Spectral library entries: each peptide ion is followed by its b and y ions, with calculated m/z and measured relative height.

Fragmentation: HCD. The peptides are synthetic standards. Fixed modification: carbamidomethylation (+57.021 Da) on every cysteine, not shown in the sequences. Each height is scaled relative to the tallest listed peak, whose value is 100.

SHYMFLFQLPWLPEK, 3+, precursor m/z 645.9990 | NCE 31
147.113|6 "y1",
225.098|10 "b2",
333.639|1 "b5^2+",
373.208|85 "y3",
385.216|43 "y6^2+",
388.162|15 "b3",
390.181|3 "b6^2+",
441.758|2 "y7^2+",
463.715|7 "b7^2+",
486.292|18 "y4",
519.202|13 "b4",
527.744|2 "b8^2+",
584.286|2 "b9^2+",
666.270|34 "b5",
672.372|9 "y5",
769.424|100 "y6",
779.354|68 "b6",
882.508|16 "y7",
926.423|21 "b7",
1010.567|4 "y8",
1054.481|22 "b8",
1157.635|1 "y9",
1167.566|4 "b9"

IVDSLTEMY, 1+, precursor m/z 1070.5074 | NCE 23
182.081|1 "y1",
213.160|2 "b2",
313.122|9 "y2",
328.187|6 "b3",
415.219|21 "b4",
442.164|3 "y3",
528.303|35 "b5",
543.212|17 "y4",
629.350|37 "b6",
656.296|8 "y5",
743.328|6 "y6",
758.393|100 "b7",
858.355|6 "y7",
889.434|84 "b8",
957.423|1 "y8"

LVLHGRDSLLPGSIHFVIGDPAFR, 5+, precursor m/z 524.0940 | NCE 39
175.119|35 "y1",
213.160|20 "b2",
245.642|71 "y4^2+",
322.187|53 "y2",
326.244|1 "b3",
393.224|90 "y3",
396.230|3 "b7^2+",
439.746|18 "b8^2+",
463.303|2 "b4",
490.277|100 "y4",
496.288|21 "b9^2+",
511.277|3 "y9^2+",
532.639|18 "b15^3+",
552.830|21 "b10^2+",
581.662|4 "b16^3+",
601.356|2 "b11^2+",
614.684|1 "b17^3+",
629.867|6 "b12^2+",
636.348|4 "y11^2+",
662.326|4 "y6",
671.386|1 "b19^3+",
673.383|19 "b13^2+",
729.925|6 "b14^2+",
756.902|1 "y14^2+",
775.410|3 "y7",
791.452|1 "b7",
798.454|7 "b15^2+",
871.989|1 "b16^2+",
874.478|2 "y8",
878.484|9 "b8",
991.568|18 "b9",
1021.547|2 "y9",
1104.652|22 "b10",
1345.759|2 "b13",
1458.843|3 "b14"